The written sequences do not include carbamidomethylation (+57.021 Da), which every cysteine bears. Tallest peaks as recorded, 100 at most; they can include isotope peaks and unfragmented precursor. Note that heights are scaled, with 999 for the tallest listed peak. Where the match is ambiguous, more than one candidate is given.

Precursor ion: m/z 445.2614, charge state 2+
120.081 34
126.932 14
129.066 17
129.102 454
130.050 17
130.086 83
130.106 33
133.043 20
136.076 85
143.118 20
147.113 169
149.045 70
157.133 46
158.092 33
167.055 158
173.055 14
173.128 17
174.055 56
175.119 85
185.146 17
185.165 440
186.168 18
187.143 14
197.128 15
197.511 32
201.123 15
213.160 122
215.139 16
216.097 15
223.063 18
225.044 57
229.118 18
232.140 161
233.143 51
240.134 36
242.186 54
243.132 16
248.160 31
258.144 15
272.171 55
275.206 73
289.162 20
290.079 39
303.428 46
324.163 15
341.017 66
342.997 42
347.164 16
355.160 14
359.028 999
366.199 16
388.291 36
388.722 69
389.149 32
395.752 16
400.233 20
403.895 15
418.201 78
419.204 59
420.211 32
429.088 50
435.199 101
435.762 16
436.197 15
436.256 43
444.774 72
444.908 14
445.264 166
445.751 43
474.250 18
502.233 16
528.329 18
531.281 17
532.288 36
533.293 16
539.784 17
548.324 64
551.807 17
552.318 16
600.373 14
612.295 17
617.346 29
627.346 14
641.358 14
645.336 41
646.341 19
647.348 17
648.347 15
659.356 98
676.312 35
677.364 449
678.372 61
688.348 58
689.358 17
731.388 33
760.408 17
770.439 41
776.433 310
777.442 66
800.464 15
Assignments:
| m/z | ion |
|---|---|
| 129.102 | y1-H2O |
| 130.086 | y1-NH3 |
| 130.106 | y1-H2O iso1 |
| 133.043 | imm(C(cam)) |
| 147.113 | y1 |
| 185.165 | a2 |
| 186.168 | a2 iso1 |
| 213.160 | b2 |
| 275.206 | y2 |
| 388.291 | y3 |
| 388.722 | y6(2+) |
| 389.149 | int VEC |
| 436.256 | p-H2O(2+) |
| 445.264 | p(2+) |
| 502.233 | b4 |
| 548.324 | y4 |
| 659.356 | y5-H2O |
| 677.364 | y5 |
| 678.372 | y5 iso1 |
| 776.433 | y6 |
| 777.442 | y6 iso1 |
Interpretation: IVECLKK - 0.99
PTMs: only the fixed ones | Calculated monoisotopic mass: 888.5103 Da | Error: -2.3 ppm | Share of listed intensity explained: 44% | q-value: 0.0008 | Organism: Stylophora pistillata | Residues the ladder does not order: none

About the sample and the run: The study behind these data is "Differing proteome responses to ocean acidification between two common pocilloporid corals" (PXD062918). The sample analysed here came from Stylophora pistillata. The sample: material: whole body tissue; treatment: seawater pCO2 ~940 ppm; time: 62 days; medium: seawater at 28 C; method: Q Exactive HF, label-free. Digested with trypsin. The method of fragmentation was HCD.